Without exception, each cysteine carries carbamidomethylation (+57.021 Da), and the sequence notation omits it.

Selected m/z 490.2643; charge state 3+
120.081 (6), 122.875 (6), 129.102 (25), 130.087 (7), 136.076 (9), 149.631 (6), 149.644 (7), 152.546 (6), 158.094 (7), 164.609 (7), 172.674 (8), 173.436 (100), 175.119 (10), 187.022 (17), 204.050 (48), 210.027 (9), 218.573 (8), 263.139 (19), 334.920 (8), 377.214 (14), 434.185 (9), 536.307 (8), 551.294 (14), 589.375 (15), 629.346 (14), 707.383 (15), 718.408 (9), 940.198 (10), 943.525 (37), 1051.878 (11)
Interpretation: GGPGEKPQEVLTTR - secure, 99%
Modified residues: none; Precursor mass error: +2.0 ppm; Matched intensity: 24%; Bonds covered: 7 of 13; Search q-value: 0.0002; Source protein: Nuclear pore complex protein Nup50 (Nup50l, Q3V2K7); Neutral mass: 1467.771 Da
Fragment assignments: y1-17 158.094 | y1 175.119 | y3 377.214 | y9^2 536.307 | y5 589.375 | y11^2 629.346 | y6 718.408 | y8 943.525

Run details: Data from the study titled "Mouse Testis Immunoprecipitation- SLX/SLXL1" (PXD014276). The sample under study is from Mus musculus. The sample: material: testis lysate; treatment: SLX/SLXL1 antibody immunoprecipitation. Digestion of the proteins employed trypsin. The fragmentation method was HCD.